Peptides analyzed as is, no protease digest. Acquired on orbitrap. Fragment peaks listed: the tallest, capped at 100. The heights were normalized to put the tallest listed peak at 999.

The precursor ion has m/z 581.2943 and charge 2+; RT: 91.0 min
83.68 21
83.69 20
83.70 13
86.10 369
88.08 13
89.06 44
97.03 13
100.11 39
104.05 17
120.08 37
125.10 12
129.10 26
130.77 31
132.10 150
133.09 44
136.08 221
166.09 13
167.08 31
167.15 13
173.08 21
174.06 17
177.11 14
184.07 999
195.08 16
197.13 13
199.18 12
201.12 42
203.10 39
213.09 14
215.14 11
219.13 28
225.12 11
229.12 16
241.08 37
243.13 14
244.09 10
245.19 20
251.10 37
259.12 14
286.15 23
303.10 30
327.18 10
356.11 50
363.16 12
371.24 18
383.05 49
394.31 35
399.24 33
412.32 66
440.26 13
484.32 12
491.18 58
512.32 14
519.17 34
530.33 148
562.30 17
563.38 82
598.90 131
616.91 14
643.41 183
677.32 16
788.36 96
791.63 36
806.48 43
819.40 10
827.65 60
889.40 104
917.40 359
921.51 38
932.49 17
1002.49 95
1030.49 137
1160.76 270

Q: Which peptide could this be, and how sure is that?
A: (-17.03)-QEDYLRELL
How sure: near certain

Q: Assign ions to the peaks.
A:
* 132.10 = y(1)
* 245.19 = y(2)
* 530.33 = y(4)
* 643.41 = y(5)
* 806.48 = y(6)
* 921.51 = y(7)
* 241.08 = b(2)
* 356.11 = b(3)
* 519.17 = b(4)
* 788.36 = b(6)
* 917.40 = b(7)
* 1030.49 = b(8)
* 512.32 = y(4)-18
* 213.09 = a(2)
* 491.18 = a(4)
* 889.40 = a(7)
* 1002.49 = a(8)
* 399.24 = internal-LRE
* 562.30 = internal-YLRE
* 86.10 = Imm-L/I
* 136.08 = Imm-Y